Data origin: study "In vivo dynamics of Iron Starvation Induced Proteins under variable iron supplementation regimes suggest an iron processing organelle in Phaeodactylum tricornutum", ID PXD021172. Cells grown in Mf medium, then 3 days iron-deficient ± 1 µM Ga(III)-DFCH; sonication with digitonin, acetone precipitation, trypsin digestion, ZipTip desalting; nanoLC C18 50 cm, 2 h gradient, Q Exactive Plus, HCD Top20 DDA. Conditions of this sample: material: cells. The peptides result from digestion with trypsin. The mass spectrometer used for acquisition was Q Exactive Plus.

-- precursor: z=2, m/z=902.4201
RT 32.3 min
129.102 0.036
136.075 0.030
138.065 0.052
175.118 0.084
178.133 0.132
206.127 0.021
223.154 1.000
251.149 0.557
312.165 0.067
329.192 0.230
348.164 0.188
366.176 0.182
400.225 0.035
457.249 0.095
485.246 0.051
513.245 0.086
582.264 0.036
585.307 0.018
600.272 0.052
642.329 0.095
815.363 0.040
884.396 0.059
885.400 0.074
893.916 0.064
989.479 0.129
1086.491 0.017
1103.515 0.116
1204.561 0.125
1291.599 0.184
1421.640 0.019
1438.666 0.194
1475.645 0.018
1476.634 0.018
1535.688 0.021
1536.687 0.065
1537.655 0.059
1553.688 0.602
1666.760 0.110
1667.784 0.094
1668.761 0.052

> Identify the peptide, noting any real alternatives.
HIDFSTNSPYGQGAPGR [0.99]

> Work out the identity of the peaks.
{"136.075": "Imm-Y", "175.118": "y_1", "223.154": "a_2", "251.149": "b_2", "312.165": "y_3-17", "329.192": "y_3", "348.164": "b_3-18", "366.176": "b_3", "400.225": "y_4", "457.249": "y_5", "485.246": "a_4", "513.245": "b_4", "582.264": "b_5-18", "585.307": "y_6", "600.272": "b_5", "642.329": "y_7", "815.363": "b_7", "989.479": "y_10", "1086.491": "y_11-17", "1103.515": "y_11", "1204.561": "y_12", "1291.599": "y_13", "1421.640": "y_14-17", "1438.666": "y_14", "1475.645": "b_14", "1535.688": "y_15-18", "1553.688": "y_15", "1666.760": "y_16"}

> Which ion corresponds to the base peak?
The m/z 223.154 peak is a_2, meaning the first 2 residues (HI), charge 1+, minus CO.

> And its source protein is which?
Small ribosomal subunit protein uS4 N-terminal domain-containing protein (PTTT1_LOCUS29513, A0A8J9X856), residues 147 to 163.

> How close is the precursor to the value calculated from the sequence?
With a calculated m/z of 902.4241, the error comes to -4.4 ppm.

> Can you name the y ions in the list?
y1, y3, y4, y5, y6, y7, y10, y11, y12, y13, y14, y15 and y16.